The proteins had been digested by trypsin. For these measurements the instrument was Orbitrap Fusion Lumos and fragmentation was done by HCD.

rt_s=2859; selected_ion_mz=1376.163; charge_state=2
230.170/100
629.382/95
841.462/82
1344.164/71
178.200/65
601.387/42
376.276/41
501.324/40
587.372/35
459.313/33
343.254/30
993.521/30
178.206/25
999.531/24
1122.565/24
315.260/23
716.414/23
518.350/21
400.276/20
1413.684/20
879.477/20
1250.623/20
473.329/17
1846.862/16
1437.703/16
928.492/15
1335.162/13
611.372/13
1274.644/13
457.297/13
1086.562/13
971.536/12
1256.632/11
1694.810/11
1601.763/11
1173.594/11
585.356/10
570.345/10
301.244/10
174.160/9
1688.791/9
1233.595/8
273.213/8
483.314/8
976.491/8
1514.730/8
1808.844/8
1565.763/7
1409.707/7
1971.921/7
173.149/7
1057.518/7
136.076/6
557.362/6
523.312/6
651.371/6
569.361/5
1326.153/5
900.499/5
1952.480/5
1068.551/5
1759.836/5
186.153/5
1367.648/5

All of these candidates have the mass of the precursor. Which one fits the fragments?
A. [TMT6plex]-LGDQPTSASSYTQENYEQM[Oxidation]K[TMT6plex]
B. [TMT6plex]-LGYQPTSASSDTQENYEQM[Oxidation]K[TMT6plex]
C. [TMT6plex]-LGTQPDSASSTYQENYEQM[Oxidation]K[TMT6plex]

The answer is C. The number of matched b and y ions is 16 for A, 11 for B and 19 for C.

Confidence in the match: very high, 99%
Explained peaks: intact tag at 230.170; b4 at 629.382; b6 at 841.462; parent-CH4SO^2+ at 1344.164; a4 at 601.387; y1 at 376.276; b3 at 501.324; y3-CH4SO at 587.372; y2-CH4SO at 459.313; b1 at 343.254; y6-CH4SO at 993.521; b8 at 999.531; y7-CH4SO at 1122.565; a1 at 315.260; y4-CH4SO at 716.414; b2 at 400.276; y9-CH4SO at 1413.684; y5-CH4SO at 879.477; y8-CH4SO at 1250.623; a3 at 473.329; y14-CH4SO at 1846.862; b12 at 1437.703; b7 at 928.492; b4-H2O at 611.372; b11 at 1274.644; b9 at 1086.562; a8 at 971.536; b11-H2O at 1256.632; b14 at 1694.810; y11-CH4SO at 1601.763; b10 at 1173.594; y12-CH4SO at 1688.791; b3-H2O at 483.314; y10-CH4SO at 1514.730; b15 at 1808.844; b13 at 1565.763; a12 at 1409.707; b16 at 1971.921; y6 at 1057.518; imm(Y) at 136.076; y2 at 523.312; y3 at 651.371; a7 at 900.499; b9-H2O at 1068.551; y13-CH4SO at 1759.836; parent-NH3^2+ at 1367.648